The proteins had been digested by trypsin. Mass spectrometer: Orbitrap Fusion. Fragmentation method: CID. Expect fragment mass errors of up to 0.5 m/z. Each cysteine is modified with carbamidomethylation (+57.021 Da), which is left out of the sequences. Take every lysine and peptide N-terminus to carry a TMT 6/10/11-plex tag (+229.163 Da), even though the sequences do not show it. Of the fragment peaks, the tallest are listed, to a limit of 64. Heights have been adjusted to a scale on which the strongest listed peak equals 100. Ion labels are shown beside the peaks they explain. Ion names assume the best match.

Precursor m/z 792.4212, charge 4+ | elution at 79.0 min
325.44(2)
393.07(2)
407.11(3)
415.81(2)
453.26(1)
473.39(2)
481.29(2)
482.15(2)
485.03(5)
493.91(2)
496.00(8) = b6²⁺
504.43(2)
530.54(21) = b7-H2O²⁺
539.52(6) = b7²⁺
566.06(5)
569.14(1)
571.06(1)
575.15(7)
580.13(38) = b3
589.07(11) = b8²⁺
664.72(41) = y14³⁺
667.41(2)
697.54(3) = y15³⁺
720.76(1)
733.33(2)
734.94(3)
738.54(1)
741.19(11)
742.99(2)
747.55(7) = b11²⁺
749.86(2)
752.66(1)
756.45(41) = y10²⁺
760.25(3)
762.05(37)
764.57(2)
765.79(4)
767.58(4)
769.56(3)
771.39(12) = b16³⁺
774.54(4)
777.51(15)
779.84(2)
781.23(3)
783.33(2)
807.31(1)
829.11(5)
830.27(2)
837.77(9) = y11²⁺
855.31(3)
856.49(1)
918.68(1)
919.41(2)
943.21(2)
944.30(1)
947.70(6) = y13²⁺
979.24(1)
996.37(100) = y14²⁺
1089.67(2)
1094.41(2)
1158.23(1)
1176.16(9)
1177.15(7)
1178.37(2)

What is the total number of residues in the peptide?
22 residues in total.

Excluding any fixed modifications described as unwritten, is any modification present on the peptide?
No reportable modification.

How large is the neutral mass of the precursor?
3165.656 Da, i.e. (m/z − 1.00728) × 4.

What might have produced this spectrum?
VNHSYCSVPGYYPSNKPGVEPK (99%)